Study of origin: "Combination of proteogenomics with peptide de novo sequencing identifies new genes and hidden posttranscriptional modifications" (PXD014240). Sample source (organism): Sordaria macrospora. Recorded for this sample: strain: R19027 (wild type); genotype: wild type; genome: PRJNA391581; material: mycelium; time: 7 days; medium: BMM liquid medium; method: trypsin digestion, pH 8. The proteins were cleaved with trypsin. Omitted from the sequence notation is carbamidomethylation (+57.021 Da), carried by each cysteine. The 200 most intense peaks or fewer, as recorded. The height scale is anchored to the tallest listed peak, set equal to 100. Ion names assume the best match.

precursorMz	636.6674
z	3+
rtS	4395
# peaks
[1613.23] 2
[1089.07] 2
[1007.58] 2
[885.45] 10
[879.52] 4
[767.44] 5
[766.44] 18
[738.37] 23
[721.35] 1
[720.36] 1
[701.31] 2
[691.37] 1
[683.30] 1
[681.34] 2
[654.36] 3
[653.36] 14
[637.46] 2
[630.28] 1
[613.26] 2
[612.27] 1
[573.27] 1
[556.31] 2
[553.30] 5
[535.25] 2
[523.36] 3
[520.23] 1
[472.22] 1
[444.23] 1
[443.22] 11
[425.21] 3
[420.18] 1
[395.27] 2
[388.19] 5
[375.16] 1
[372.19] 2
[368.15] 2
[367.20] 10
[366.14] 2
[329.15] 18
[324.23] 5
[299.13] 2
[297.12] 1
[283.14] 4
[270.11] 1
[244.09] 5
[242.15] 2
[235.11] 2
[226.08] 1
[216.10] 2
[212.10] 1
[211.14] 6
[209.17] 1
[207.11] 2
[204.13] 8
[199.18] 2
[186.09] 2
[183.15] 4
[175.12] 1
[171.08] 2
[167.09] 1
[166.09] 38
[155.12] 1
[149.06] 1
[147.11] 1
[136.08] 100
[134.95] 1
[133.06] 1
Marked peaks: 166.09 = y1; 329.15 = y2; 244.09 = b2; 372.19 = b3; 443.22 = b4; 653.36 = b6; 766.44 = b7; 879.52 = b8; 1007.58 = b9; 226.08 = b2-H2O; 425.21 = b4-H2O; 216.10 = a2; 183.15 = internal PI-CO; 186.09 = internal QG; 207.11 = internal AY-CO; 211.14 = internal PI; 235.11 = internal AY; 242.15 = internal LQ; 324.23 = internal PII; 395.27 = internal APII; 136.08 = imm Y; 167.09 = y1 iso1; 444.23 = b4 iso1; 767.44 = b7 iso1
Leading candidate: DQKAPIILQTSQGGAAYF
Confidence in the match: confident, 99%
Modified residues: none
Chemical formula: C86H134N22O27
Calculated mass: 1906.9789 Da
Precursor error: +0.8 ppm
Share of listed intensity explained: 68%
Source protein: Fructose-bisphosphate aldolase (SMACR_08213, A0A8S8ZDL3)
Location: 53-70
Measured neutral mass: 1906.980 Da
Order taken from the database: D1-Q2, P5-I6, T10-A16